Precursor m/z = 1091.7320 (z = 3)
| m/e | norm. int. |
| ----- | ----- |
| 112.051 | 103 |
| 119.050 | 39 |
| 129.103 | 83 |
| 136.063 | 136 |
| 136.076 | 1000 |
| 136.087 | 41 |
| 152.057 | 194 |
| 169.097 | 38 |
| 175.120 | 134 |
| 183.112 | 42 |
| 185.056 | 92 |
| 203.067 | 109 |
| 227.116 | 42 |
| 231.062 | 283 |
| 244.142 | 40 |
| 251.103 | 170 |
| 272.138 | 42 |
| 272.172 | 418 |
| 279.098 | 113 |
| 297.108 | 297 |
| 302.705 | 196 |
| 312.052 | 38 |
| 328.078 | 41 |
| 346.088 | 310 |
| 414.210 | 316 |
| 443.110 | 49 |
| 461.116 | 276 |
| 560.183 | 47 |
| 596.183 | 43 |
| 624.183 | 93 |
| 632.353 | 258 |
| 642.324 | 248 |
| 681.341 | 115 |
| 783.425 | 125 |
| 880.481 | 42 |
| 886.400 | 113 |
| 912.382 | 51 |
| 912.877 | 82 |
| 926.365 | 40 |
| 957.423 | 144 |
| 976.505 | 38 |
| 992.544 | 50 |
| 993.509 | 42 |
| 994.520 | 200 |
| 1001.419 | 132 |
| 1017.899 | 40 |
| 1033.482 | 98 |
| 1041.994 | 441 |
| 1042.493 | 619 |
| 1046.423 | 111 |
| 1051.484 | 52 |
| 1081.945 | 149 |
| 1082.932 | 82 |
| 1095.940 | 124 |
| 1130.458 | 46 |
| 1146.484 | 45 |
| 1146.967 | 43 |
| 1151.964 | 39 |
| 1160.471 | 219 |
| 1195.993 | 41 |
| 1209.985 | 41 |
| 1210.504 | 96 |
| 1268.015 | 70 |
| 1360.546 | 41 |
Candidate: RAADIDEDDEDDDRGYGGS[Phospho]GVEVDDDDYD
Reliability: high, 90%
Other contenders: n/a
Mods: phosphorylation on S19
Molecular formula: C126H182N35O66P
Intensity explained: 40%
Bond coverage: 7 of 28
Protein: Transcription elongation factor 1 homolog (NCU01447, Q1K4R2)
Position in protein: 110-138
Precursor neutral mass: 3272.174 Da
Fragment matches: 136.076: Imm-Y, 279.098: y2-H2O, 297.108: y2, 346.088: int DDD, 414.210: b4, 461.116: int DDDD, 624.183: y5-H2O, 642.324: b6, 886.400: b8, 926.365: b16(2+), 1001.419: b9, 1017.899: b19-H3PO4(2+), 1046.423: b20-H3PO4(2+), 1095.940: b21-H3PO4(2+), 1130.458: b10, 1160.471: b22-H3PO4(2+), 1209.985: b23-H3PO4(2+)

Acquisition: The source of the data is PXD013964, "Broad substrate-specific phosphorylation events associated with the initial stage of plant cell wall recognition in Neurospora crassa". Source species: Neurospora crassa. Sample conditions: strain: FGSC 2489; genotype: wild type; medium: Vogel's salts, pre-grown on 2% sucrose; treatment: D-galacturonic acid + L-rhamnose; dose: 1 mM each; time: 2 minute; extract: IMAC phosphopeptide enrichment. The protease used was trypsin. Note that the instrument was Q Exactive.